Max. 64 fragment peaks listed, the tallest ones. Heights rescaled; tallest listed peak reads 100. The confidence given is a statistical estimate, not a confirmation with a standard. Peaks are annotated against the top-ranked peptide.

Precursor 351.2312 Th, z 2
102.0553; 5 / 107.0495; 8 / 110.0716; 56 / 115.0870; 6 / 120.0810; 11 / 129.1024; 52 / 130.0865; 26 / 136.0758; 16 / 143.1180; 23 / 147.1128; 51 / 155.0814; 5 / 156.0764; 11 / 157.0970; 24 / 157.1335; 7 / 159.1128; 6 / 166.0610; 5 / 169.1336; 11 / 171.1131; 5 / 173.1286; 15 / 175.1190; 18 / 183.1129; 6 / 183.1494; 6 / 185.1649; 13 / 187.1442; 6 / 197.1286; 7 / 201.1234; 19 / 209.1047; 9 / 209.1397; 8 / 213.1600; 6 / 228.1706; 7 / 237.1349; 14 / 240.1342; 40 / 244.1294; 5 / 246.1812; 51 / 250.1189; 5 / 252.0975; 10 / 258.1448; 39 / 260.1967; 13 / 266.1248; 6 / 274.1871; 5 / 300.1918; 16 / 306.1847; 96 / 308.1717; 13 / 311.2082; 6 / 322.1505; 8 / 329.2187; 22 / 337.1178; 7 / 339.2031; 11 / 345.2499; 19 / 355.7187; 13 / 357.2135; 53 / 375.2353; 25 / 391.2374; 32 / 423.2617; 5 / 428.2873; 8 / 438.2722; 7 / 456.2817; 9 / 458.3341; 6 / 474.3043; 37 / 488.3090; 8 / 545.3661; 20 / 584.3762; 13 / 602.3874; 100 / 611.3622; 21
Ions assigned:
129.1024	a2
130.0865	y1-NH3
147.1128	y1
157.0970	b2
228.1706	y2-H2O
240.1342	internal GSL-H2O
244.1294	b3
246.1812	y2
258.1448	internal GSL
300.1918	internal SLV
329.2187	a4
339.2031	b4-H2O
345.2499	y3
357.2135	b4
428.2873	a5
438.2722	b5-H2O
456.2817	b5
458.3341	y4
545.3661	y5
584.3762	y6-H2O
602.3874	y6
Plausible peptides: {"VGSLVVK": 0.99}
Modifications: none
Elemental formula: C32H60N8O9
Monoisotopic mass: 700.4483 Da
Intensity explained: 49%
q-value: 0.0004
Specificity: one end was not made by the enzyme
Residues whose order the peaks leave open: none

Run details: Organism(s): Saccharomyces cerevisiae. The sample: material: affinity-purified protein complexes from cell lysate; medium: YPD rich medium; time: grown to OD600 1.0; extract: anti-FLAG or IgG bead affinity purification, on-bead trypsin digest. The digestion used trypsin. Acquisition: HCD on Q Exactive HF.